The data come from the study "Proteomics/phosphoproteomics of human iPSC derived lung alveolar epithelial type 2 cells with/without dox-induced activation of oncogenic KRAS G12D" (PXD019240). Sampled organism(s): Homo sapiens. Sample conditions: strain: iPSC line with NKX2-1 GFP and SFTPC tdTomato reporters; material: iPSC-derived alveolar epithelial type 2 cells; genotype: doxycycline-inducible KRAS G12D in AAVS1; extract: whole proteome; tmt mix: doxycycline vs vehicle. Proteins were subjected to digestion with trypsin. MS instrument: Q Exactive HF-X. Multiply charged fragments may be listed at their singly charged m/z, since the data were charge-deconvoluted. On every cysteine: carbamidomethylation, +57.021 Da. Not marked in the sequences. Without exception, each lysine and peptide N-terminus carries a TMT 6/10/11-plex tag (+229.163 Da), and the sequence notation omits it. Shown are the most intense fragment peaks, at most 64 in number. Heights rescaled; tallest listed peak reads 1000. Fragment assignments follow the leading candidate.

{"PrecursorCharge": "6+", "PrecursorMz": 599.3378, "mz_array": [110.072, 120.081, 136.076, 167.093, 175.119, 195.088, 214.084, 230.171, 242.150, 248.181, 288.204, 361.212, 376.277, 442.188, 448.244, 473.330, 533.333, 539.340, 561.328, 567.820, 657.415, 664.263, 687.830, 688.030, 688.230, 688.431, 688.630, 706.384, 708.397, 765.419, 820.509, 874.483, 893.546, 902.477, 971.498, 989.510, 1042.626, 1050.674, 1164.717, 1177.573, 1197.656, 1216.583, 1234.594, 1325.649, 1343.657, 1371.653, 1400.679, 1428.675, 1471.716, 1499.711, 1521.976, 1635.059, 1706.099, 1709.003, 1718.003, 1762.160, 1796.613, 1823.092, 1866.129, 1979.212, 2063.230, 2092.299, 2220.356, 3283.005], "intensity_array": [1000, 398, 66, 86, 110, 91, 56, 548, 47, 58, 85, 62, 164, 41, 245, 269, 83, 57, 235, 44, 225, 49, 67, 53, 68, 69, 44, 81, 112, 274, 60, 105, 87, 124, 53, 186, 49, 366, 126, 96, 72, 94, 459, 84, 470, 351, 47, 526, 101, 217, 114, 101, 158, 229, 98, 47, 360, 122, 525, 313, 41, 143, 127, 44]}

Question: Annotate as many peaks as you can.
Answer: y1 +K = 376.277; y2 +Y = 539.340; y5 +PGK = 1050.674; y6 +N = 1164.717; y7 +K = 1521.976; y8 +L = 1635.059; y9 +A = 1706.099; y10 +C = 1866.129; y11 +I = 1979.212; y12 +L = 2092.299; y14 +GA = 2220.356; b1 +M = 361.212; b2 +S = 448.244; b3 +I = 561.328; b4 +F = 708.397; b5 +G = 765.419; b6 +H = 902.477; b7 +S = 989.510; b9 +MG = 1177.573; b10 +G = 1234.594; b11 +H = 1371.653; b12 +G = 1428.675; b13 +A = 1499.711; b7-H2O = 971.498; b10-H2O = 1216.583; a3 = 533.333; a6 = 874.483; a11 = 1343.657; a12 = 1400.679; a13 = 1471.716; int GH-CO = 167.093; int GH = 195.088; int GAL = 242.150; Imm-H = 110.072; Imm-F = 120.081; Imm-Y = 136.076; whole tag = 230.171

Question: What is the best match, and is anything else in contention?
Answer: MSIFGHSMGGHGALICALKNPGKYK (0.99)

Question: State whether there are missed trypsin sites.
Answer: Number missed: 2, directly after K19 and K23.

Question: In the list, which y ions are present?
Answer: y1, y2, y5, y6, y7, y8, y9, y10, y11, y12 and y14.

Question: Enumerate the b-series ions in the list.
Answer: b1, b2, b3, b4, b5, b6, b7, b9, b10, b11, b12 and b13.